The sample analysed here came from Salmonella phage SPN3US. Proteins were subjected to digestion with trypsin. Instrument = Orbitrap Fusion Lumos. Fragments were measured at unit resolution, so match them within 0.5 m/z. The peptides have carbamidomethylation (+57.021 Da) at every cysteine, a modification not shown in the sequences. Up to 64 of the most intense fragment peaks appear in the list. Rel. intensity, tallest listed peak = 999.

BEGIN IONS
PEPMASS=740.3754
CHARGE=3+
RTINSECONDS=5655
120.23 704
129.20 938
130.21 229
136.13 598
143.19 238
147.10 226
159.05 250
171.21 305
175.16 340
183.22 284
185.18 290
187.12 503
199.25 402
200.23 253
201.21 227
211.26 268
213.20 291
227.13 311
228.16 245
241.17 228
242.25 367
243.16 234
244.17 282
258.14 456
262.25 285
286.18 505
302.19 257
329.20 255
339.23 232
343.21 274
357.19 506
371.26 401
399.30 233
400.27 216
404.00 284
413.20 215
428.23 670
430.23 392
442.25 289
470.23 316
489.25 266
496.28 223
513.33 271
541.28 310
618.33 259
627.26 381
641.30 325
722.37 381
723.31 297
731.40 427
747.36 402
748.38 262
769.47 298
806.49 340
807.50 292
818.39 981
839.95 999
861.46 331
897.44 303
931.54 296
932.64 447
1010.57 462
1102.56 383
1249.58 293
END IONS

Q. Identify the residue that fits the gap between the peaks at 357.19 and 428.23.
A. The spacing of 71.04 matches alanine (A), whose residue mass is 71.04.

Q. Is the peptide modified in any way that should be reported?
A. No modification to report.

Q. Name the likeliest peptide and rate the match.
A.
1. DAVAALPGFQFGNIAEENLSR | very high, 99%

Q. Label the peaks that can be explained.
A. 175.16: y1, 262.25: y2, 489.25: y4, 618.33: y5, 747.36: y6, 818.39: y7, 931.54: y8, 1102.56: y10, 1249.58: y11, 839.95: y15++, 187.12: b2, 286.18: b3, 357.19: b4, 428.23: b5, 541.28: b6, 244.17: y2-H2O, 339.23: b4-H2O, 159.05: a2, 258.14: a3, 329.20: a4, 513.33: a6, 120.23: imm(F)

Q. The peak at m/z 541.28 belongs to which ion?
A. mz=541.28; ion=b6; description=the first 6 residues (DAVAAL), charge 1+